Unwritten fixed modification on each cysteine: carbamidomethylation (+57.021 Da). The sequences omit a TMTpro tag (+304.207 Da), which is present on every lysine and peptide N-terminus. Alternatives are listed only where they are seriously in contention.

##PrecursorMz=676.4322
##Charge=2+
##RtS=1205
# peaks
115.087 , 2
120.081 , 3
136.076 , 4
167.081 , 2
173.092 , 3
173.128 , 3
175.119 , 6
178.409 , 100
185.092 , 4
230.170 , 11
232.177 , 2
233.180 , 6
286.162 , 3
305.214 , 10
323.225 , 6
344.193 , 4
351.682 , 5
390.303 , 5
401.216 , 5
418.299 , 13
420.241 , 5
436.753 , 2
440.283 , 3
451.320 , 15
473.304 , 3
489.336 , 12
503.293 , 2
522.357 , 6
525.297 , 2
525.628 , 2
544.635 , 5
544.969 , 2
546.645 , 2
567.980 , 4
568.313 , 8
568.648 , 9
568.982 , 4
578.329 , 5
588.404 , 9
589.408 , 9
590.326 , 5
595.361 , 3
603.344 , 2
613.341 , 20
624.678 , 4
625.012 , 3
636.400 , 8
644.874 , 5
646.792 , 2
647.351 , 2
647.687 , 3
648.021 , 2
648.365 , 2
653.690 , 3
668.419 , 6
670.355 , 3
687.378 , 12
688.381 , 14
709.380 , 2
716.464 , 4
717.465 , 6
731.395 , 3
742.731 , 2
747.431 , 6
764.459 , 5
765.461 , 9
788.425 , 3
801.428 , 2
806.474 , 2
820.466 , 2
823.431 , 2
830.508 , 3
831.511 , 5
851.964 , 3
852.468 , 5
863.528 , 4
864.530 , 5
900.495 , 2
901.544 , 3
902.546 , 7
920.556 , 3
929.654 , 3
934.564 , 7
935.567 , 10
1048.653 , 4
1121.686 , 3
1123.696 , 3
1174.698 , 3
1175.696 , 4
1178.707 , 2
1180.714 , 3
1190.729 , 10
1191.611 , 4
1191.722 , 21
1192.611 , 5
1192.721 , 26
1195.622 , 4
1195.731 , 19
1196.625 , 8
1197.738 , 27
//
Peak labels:
mz,ion
451.32,y_1 +K
522.36,y_2 +A
636.40,y_3 +N
764.46,y_4 +Q
863.53,y_5 +V
934.56,y_6 +A
418.30,b_1 +L
489.34,b_2 +A
588.40,b_3 +V
716.46,b_4 +Q
830.51,b_5 +N
901.54,b_6 +A
747.43,y_4-NH3
390.30,a_1
305.21,whole tag
Best match: LAVQNAK 99%
PTMs: only the fixed ones
Chemical formula: C48[13C]14H108N12[15N]4O16
Calculated monoisotopic mass: 1350.8480 Da
Precursor mass error: +1.3 ppm
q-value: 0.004
Neutral mass: 1350.850 Da
Peptide ends: one end was not made by the enzyme
Order not fixed by the main ion series: none

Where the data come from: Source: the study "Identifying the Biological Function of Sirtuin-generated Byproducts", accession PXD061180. Species sampled: Homo sapiens. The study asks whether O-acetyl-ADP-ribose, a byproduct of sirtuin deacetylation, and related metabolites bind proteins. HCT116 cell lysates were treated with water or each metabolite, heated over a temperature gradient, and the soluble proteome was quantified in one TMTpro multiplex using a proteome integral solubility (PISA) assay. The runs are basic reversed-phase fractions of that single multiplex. Recorded for this sample: strain: HCT116; material: cell lysate; extract: soluble fraction after 48-58 °C heat gradient; multiplexed treatments: water control, O-acetyl-ADP-ribose, ADP-ribose, nicotinamide, NAD, AMP (1 mM each). Proteolytic enzyme: trypsin. MS2 spectra: HCD, acquired on Orbitrap Fusion Lumos.